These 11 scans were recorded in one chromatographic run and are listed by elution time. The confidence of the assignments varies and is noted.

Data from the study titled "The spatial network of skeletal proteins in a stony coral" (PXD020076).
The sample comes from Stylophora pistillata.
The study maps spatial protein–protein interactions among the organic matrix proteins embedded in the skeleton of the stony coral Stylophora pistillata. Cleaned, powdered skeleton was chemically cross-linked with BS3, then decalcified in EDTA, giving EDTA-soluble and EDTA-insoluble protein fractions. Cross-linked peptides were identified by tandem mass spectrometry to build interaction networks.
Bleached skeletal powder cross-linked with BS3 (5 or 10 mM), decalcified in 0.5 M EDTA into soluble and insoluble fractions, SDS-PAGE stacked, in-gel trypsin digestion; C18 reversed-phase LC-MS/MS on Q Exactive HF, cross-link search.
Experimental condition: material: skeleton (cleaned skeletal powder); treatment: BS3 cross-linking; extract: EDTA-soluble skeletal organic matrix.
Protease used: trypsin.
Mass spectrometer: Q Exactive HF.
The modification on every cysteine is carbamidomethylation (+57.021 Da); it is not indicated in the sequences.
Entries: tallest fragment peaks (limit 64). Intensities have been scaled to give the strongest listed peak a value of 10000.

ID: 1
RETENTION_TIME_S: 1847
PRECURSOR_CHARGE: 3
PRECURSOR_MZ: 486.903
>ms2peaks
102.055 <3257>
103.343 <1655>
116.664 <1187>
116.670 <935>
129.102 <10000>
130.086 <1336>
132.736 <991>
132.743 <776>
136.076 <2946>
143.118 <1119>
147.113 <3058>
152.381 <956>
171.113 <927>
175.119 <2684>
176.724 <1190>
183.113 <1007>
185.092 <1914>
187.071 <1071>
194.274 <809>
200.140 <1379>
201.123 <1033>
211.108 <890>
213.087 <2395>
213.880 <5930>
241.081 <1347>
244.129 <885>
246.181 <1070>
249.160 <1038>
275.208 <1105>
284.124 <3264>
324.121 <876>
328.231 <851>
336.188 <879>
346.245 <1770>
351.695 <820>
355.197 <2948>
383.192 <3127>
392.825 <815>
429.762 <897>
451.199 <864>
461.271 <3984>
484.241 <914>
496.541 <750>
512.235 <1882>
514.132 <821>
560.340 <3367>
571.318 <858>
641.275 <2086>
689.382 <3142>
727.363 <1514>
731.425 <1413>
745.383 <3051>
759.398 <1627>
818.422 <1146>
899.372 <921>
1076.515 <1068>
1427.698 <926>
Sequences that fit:
- PDAVEEEEVDAKK	99%
Peak annotations:
147.113  y1
275.208  y2
346.245  y3
461.271  y4
560.340  y5
689.382  y6
818.422  y7
1076.515  y9
213.087  b2
284.124  b3
383.192  b4
512.235  b5
641.275  b6
129.102  y1-H2O
130.086  y1-NH3
328.231  y3-H2O
336.188  y6-H2O++
185.092  a2
355.197  a4
484.241  a5
102.055  imm. E

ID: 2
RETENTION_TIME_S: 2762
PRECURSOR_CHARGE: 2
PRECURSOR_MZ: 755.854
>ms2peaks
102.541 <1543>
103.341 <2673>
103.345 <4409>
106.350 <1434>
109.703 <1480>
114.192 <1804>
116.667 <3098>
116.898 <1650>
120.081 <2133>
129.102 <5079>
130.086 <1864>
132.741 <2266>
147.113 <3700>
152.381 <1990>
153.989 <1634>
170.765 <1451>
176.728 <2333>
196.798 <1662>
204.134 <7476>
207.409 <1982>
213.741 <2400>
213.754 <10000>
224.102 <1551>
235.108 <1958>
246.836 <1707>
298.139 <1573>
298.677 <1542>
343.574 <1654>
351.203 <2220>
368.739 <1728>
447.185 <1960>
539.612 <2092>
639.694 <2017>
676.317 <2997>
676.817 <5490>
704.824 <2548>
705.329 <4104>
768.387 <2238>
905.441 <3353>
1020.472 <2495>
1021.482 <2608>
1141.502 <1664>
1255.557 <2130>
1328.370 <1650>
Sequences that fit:
- TGPSFDHTSGTAFGK at M+1	99%
Peak annotations:
147.113  y1
204.134  y2
351.203  y3
768.387  y8
905.441  y9
1020.472  y10
676.317  y13++
704.824  y14++
129.102  y1-H2O
130.086  y1-NH3
1141.502  b12-H2O
447.185  int PSFD
120.081  imm. F
676.817  y13++ M+1
705.329  y14++ M+1
1021.482  y10 M+1

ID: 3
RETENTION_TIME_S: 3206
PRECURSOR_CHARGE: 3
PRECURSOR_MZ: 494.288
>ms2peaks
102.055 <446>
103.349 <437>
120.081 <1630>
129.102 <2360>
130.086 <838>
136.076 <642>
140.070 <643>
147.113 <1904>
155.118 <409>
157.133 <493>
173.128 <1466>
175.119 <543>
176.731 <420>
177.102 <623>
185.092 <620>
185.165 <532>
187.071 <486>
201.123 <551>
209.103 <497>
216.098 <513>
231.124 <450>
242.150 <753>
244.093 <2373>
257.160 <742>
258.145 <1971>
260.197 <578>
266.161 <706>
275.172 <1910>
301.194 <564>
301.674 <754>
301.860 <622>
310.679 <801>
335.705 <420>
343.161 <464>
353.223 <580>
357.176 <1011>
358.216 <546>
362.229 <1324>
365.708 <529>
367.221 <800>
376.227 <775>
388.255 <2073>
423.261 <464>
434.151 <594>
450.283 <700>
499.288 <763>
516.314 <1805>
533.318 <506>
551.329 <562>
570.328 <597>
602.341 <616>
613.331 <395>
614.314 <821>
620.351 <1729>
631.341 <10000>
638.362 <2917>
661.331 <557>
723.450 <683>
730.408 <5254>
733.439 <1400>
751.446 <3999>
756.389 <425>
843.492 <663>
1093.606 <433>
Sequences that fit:
- KHALTSLVN[+0.9840]QIQK	95%
Peak annotations:
147.113  y1
275.172  y2
388.255  y3
516.314  y4
631.341  y5
730.408  y6
365.708  y6++
843.492  y7
266.161  b2
450.283  b4
551.329  b5
638.362  b6
751.446  b7
376.227  b7++
1093.606  b10
129.102  y1-H2O
130.086  y1-NH3
257.160  y2-H2O
258.145  y2-NH3
499.288  y4-NH3
614.314  y5-NH3
533.318  b5-H2O
620.351  b6-H2O
310.679  b6-H2O++
733.439  b7-H2O
367.221  b7-H2O++
723.450  a7
173.128  int SL-CO
201.123  int SL
209.103  int HA
216.098  int N[+0.9840]Q-CO
242.150  int QI
244.093  int N[+0.9840]Q
343.161  int VN[+0.9840]Q
357.176  int N[+0.9840]QI

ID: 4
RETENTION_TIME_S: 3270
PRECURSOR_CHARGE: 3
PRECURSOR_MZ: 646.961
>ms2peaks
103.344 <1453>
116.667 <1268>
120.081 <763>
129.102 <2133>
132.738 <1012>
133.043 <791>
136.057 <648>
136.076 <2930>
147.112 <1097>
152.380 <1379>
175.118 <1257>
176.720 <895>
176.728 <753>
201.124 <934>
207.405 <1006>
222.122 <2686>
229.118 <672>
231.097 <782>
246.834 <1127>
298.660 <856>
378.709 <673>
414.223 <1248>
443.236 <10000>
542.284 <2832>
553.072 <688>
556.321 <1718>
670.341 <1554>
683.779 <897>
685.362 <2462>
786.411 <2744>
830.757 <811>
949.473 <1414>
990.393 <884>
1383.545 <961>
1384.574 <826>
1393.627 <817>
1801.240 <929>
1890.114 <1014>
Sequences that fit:
- RWAQQCCYTEIPGGGR	99%
Peak annotations:
175.118  y1
443.236  y5
222.122  y5++
556.321  y6
685.362  y7
786.411  y8
949.473  y9
414.223  b3
542.284  b4
670.341  b5
990.393  b7
1383.545  b10
231.097  int TE
133.043  imm. C(cam)
136.076  imm. Y

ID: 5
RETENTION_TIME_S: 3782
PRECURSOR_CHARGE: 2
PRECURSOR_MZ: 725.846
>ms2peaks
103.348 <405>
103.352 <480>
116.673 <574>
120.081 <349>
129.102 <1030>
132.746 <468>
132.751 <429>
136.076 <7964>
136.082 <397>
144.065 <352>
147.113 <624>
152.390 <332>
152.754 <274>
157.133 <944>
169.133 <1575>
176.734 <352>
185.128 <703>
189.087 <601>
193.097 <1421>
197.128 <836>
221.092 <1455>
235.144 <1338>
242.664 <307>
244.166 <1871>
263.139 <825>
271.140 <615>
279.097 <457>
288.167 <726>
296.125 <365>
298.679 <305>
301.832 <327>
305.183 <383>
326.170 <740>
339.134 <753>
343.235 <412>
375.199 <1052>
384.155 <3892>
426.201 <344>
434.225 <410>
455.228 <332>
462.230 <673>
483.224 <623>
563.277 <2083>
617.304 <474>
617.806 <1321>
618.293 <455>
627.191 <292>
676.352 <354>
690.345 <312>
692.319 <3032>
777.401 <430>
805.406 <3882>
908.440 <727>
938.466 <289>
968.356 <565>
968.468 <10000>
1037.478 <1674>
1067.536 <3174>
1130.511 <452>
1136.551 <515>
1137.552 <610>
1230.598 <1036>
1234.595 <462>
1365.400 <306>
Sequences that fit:
- GYYVYIETSSP[+15.9949]R	75%
- something else	25%
Peak annotations:
288.167  y2
375.199  y3
462.230  y4
563.277  y5
692.319  y6
805.406  y7
968.468  y8
1067.536  y9
1230.598  y10
221.092  b2
384.155  b3
483.224  b4
271.140  y2-NH3
193.097  a2
455.228  a4
189.087  int TS
235.144  int YV-CO
263.139  int YV
426.201  int YYV
136.076  imm. Y

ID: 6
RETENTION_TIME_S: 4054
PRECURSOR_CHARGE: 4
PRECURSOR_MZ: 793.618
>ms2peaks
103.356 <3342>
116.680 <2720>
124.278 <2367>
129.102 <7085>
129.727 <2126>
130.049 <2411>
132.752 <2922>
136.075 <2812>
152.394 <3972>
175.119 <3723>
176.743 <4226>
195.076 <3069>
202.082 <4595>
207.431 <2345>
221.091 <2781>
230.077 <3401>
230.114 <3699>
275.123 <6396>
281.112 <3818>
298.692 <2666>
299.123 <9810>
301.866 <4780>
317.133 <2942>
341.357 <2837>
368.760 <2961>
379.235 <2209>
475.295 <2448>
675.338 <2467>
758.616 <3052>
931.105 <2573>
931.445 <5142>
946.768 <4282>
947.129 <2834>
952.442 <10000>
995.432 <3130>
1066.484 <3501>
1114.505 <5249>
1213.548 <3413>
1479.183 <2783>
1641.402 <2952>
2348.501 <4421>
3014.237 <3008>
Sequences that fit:
- DNVKIQEDPNN[+0.9840]SNYTITSANRNDAGTYR	25%
- DNVKIQEDPN[+0.9840]NSNYTITSANRNDAGTYR	10%
- something else	65%
Peak annotations (top candidate):
175.119  y1
952.442  y8
1066.484  y9
230.077  b2
202.082  a2
136.075  imm. Y

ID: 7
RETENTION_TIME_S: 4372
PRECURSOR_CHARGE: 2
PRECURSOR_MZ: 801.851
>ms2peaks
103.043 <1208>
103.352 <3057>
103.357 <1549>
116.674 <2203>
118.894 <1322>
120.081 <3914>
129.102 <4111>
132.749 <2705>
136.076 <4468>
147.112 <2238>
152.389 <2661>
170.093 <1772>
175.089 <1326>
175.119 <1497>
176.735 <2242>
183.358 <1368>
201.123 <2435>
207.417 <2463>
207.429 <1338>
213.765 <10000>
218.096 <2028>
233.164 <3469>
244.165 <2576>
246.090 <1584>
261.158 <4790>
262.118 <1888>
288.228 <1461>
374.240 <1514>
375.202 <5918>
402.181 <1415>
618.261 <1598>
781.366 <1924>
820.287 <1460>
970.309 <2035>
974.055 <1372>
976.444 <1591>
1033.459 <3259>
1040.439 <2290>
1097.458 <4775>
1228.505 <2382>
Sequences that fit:
- IFNMGGN[+0.9840]SEM[+15.9949]MLNK	55%
- IFNMGGN[+0.9840]SEMM[+15.9949]LNK	30%
- IFNMGGNSEM[+15.9949]MLN[+0.9840]K	10%
Peak annotations (top candidate):
147.112  y1
374.240  y3
781.366  y6
1040.439  y9
1097.458  y10
1228.505  y11
261.158  b2
375.202  b3
129.102  y1-H2O
976.444  y9-CH4SO
1033.459  y10-CH4SO
233.164  a2
246.090  int MGG
120.081  imm. F

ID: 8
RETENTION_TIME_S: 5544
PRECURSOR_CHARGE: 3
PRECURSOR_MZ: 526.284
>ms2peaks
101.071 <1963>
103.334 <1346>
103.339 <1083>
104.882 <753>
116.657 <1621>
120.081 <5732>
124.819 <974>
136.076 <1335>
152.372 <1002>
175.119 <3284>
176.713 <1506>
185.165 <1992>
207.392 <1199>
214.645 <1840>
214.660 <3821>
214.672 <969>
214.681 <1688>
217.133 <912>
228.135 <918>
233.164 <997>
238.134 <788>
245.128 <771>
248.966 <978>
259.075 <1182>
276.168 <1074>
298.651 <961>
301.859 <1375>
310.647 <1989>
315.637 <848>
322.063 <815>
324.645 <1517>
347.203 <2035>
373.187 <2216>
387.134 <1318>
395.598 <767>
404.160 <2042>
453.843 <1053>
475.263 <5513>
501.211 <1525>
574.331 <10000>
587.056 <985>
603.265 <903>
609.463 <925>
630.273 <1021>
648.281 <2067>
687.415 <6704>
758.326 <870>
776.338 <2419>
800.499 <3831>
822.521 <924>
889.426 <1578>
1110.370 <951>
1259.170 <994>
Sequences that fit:
- QM[+15.9949]QPFQILVQATR at M+1	99%
Peak annotations:
175.119  y1
276.168  y2
347.203  y3
475.263  y4
238.134  y4++
574.331  y5
687.415  y6
800.499  y7
404.160  b3
501.211  b4
648.281  b5
776.338  b6
889.426  b7
259.075  b2-NH3
387.134  b3-NH3
630.273  b5-H2O
758.326  b6-H2O
101.071  a1
217.133  int PF-CO
228.135  int VQ
245.128  int PF
373.187  int QPF
120.081  imm. F

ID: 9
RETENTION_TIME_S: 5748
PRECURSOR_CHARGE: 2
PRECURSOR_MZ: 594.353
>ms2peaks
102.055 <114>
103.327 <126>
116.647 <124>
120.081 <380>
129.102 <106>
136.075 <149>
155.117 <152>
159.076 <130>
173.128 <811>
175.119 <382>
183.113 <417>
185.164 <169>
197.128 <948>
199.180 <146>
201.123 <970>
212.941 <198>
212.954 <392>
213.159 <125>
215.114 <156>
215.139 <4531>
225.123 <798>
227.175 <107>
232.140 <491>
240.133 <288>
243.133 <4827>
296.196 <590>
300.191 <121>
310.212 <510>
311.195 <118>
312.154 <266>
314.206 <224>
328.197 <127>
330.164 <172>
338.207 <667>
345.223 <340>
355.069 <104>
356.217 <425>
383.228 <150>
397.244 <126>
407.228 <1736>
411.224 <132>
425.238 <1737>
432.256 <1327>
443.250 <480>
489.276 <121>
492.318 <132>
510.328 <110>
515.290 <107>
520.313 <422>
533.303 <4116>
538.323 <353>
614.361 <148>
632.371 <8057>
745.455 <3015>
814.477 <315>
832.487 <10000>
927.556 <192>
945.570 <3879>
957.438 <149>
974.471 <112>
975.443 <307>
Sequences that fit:
- ELISIVTSLGR	99%
Peak annotations:
175.119  y1
232.140  y2
345.223  y3
432.256  y4
533.303  y5
632.371  y6
745.455  y7
832.487  y8
945.570  y9
243.133  b2
356.217  b3
443.250  b4
215.114  y2-NH3
328.197  y3-NH3
515.290  y5-H2O
614.361  y6-H2O
814.477  y8-H2O
927.556  y9-H2O
225.123  b2-H2O
338.207  b3-H2O
425.238  b4-H2O
538.323  b5-H2O
102.055  a1
215.139  a2
173.128  int IS-CO
183.113  int IS-H2O
185.164  int IV-CO
199.180  int LI-CO
201.123  int IS
213.159  int IV
227.175  int LI
296.196  int LIS-H2O
300.191  int SIV
314.206  int LIS

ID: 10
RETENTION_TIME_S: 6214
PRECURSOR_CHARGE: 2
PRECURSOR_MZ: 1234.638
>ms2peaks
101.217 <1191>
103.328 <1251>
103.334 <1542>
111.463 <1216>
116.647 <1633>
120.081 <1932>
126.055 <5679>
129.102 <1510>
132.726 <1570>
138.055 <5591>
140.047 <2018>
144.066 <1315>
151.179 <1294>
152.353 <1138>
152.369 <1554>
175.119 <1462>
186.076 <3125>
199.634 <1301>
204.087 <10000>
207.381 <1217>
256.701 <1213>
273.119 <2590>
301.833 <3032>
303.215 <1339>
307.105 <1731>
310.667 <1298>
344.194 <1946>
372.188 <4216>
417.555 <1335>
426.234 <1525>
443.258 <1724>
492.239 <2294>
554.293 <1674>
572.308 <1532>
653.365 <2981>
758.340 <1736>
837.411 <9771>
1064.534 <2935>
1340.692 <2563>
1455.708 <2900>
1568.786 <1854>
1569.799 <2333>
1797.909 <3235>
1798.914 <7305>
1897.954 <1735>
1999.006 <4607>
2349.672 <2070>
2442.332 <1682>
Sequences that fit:
- GTNVVTVTQIDYLNIPTFTTDR	99%
Peak annotations:
175.119  y1
492.239  y4
837.411  y7
1064.534  y9
1340.692  y11
1455.708  y12
1568.786  y13
1797.909  y15
273.119  b3
372.188  b4
572.308  b6
554.293  b6-H2O
653.365  b7-H2O
344.194  a4
426.234  int NIPT
120.081  imm. F
1569.799  y13 M+1

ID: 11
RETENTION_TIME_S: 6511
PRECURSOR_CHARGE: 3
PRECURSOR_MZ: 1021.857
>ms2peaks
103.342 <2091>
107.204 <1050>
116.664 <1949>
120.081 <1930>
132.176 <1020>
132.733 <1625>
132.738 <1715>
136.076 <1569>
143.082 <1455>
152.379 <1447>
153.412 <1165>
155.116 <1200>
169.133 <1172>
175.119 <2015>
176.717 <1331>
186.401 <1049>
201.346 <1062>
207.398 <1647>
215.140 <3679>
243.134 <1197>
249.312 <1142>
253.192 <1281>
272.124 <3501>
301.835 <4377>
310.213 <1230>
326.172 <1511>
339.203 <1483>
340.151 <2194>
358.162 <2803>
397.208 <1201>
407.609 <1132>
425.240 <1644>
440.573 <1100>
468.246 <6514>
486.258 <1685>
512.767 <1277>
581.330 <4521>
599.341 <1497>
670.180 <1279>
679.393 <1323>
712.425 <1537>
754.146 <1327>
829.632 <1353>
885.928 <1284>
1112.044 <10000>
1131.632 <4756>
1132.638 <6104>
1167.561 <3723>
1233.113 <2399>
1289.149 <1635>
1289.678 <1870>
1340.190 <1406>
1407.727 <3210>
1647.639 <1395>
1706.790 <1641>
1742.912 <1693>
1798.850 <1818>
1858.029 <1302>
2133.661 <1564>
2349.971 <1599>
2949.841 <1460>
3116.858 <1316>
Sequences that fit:
- AAELTILQPVIDSGCSPDIEKYLCLTR at M+1	90%
Peak annotations:
175.119  y1
1407.727  y11
1798.850  y15
1112.044  y19++
1289.149  y22++
143.082  b2
272.124  b3
486.258  b5
599.341  b6
712.425  b7
1167.561  y20-NH3++
468.246  b5-H2O
581.330  b6-H2O
310.213  int PVI
326.172  int PDI
339.203  int LQP
340.151  int DIE-H2O
358.162  int DIE
425.240  int PVID
136.076  imm. Y